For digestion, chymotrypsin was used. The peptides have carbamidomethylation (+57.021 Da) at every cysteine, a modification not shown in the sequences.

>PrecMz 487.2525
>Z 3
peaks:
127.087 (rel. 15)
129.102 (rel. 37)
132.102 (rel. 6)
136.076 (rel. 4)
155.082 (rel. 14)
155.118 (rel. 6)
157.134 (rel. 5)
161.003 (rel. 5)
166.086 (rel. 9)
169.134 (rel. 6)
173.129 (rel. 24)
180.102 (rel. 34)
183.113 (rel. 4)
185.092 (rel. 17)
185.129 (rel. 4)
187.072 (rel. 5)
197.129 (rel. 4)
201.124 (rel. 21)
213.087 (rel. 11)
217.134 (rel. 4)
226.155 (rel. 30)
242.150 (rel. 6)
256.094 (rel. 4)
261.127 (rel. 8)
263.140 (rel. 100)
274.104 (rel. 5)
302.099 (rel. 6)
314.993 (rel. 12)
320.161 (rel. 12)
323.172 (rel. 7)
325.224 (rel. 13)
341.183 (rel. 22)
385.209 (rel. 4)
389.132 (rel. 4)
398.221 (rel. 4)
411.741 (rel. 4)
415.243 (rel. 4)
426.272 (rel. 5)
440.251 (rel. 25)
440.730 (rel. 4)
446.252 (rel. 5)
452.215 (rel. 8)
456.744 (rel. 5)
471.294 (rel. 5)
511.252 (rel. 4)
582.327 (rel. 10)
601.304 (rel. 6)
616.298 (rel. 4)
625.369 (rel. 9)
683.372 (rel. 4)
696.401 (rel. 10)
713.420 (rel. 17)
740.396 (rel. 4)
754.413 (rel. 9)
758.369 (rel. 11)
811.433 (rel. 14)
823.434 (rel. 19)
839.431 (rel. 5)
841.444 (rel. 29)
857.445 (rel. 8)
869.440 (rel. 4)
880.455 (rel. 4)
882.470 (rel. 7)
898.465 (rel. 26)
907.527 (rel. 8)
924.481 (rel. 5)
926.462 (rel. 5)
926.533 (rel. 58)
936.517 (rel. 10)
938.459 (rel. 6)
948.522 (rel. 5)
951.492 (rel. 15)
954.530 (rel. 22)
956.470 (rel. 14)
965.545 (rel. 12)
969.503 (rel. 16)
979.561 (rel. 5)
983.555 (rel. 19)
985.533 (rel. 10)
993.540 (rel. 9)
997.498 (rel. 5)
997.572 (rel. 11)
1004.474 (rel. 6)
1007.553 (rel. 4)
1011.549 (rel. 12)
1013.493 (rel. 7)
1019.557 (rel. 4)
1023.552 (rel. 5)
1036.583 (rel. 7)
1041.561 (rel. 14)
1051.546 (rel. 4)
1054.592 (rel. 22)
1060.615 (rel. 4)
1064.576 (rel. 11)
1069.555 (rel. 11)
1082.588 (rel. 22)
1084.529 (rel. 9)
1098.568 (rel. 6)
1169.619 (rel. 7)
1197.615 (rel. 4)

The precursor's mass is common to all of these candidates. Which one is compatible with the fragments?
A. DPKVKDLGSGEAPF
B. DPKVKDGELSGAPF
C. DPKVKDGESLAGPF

C, which is DPKVKDGESLAGPF.

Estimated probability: 99%
Matched peaks:
- y1, 166.086
- y2, 263.140
- y3, 320.161
- b2, 213.087
- b3, 341.183
- b4, 440.251
- b6, 683.372
- b7, 740.396
- b8, 869.440
- b9, 956.470
- b10, 1069.555
- b12, 1197.615
- b3-H2O, 323.172
- b9-H2O, 938.459
- b10-H2O, 1051.546
- a2, 185.092
- a8, 841.444
- a10, 1041.561
- a12, 1169.619
- internal LAG, 242.150
- internal GES-H2O, 256.094
- internal GES, 274.104
- internal DGE, 302.099
- internal PKV, 325.224
- internal DGES, 389.132
- internal KVKD, 471.294
- internal PKVKDG, 625.369